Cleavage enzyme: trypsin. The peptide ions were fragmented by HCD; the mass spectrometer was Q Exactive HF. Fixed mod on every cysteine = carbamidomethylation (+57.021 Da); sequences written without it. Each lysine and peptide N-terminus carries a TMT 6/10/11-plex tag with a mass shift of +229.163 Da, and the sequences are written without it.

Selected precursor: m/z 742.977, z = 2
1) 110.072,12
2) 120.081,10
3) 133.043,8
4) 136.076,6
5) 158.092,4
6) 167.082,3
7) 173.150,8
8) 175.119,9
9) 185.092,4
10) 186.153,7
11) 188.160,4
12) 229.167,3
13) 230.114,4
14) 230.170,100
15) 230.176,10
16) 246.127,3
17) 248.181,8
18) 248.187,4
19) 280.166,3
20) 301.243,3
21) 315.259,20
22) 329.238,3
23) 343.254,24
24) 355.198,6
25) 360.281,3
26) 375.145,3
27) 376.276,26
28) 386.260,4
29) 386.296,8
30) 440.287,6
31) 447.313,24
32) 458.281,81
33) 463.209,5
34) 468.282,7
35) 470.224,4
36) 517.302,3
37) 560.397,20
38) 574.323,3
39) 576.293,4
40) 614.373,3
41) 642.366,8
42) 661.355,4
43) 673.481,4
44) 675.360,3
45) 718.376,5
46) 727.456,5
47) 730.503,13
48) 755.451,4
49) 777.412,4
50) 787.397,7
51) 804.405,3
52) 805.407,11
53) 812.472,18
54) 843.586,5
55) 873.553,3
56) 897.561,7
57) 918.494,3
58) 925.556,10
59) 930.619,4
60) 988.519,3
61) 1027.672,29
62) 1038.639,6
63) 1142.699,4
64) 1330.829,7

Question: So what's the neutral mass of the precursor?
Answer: 1483.939 Da [(m/z − 1.00728) × 2].

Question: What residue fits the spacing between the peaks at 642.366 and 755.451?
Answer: The residue matching the gap of 113.085 is leucine or isoleucine (L/I), residue mass 113.084.

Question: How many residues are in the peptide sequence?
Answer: Residues: 10.

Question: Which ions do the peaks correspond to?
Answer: 167.082 [int PS-H2O]; 185.092 [int PS]; 230.170 [cleaved tag]; 315.259 [a1]; 343.254 [b1]; 355.198 [int PSLG]; 376.276 [y1]; 447.313 [y2]; 458.281 [b2]; 468.282 [int PSLGI]; 560.397 [y3]; 614.373 [a4]; 642.366 [b4]; 673.481 [y4]; 727.456 [a5]; 730.503 [y5]; 755.451 [b5]; 812.472 [b6]; 843.586 [y6]; 897.561 [a7]; 925.556 [b7]; 930.619 [y7]; 1027.672 [y8]; 1038.639 [b8]; 1142.699 [y9]

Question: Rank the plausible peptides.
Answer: IDPSLGIIAK
Posterior probability: 99%